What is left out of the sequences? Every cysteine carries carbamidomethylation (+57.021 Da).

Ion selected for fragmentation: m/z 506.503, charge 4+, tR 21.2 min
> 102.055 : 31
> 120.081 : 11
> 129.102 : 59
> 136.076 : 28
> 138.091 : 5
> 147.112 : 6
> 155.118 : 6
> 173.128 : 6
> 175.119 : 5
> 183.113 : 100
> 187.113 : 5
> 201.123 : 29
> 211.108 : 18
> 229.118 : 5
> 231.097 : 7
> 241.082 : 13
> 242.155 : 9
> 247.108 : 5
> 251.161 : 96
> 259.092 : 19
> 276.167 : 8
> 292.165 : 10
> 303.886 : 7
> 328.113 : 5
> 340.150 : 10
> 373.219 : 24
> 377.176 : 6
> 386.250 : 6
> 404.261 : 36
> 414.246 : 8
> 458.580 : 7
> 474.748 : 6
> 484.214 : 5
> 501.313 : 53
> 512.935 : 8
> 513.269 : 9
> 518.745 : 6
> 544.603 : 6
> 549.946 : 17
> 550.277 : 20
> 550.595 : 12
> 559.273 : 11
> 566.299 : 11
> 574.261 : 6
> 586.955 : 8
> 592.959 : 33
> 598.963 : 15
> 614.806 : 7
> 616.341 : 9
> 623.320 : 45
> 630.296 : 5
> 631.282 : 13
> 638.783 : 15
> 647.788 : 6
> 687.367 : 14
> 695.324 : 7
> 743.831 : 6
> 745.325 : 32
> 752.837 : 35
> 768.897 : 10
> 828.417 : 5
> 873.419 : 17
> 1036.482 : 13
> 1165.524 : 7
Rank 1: EVEEYKNFRPDDPTRK
Confidence: 99%
Next best: none
Modifications: none
Elemental formula: C88H135N25O30
Theoretical neutral mass: 2021.9807 Da
Explained intensity: 61%
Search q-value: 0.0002
Protein: Dynamin-2 (DNM2, P50570)
Residues whose order the peaks leave open: E1-V2, F8-R9, P10-D11
Matched peaks: a1 102.055, Imm-F 120.081, y1-H2O 129.102, Imm-Y 136.076, y1 147.112, a2 201.123, b2-H2O 211.108, b2 229.118, EE-CO internal 231.097, EE-H2O internal 241.082, y4-H2O²⁺ 242.155, y4²⁺ 251.161, EE internal 259.092, YK internal 292.165, PDD internal 328.113, b3-H2O 340.150, y3-H2O 386.250, y3 404.261, y11³⁺ 458.580, RPDD internal 484.214, y4 501.313, y12³⁺ 512.935, y12³⁺ M+1 513.269, y9²⁺ 566.299, b14³⁺ 574.261, y14³⁺ 598.963, y10-NH3²⁺ 614.806, y5 616.341, y10²⁺ 623.320, y11²⁺ 687.367, b11-H2O²⁺ 695.324, b12-H2O²⁺ 752.837, y12²⁺ 768.897, y7 828.417

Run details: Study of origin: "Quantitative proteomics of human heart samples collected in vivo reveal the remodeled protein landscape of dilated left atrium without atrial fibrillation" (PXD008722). Taxon: Homo sapiens. Conditions of this sample: material: right atrium biopsy; clinical group: mitral valve regurgitation; fraction: 12. Protease for the digest: trypsin. Run on Q Exactive, fragmented with HCD.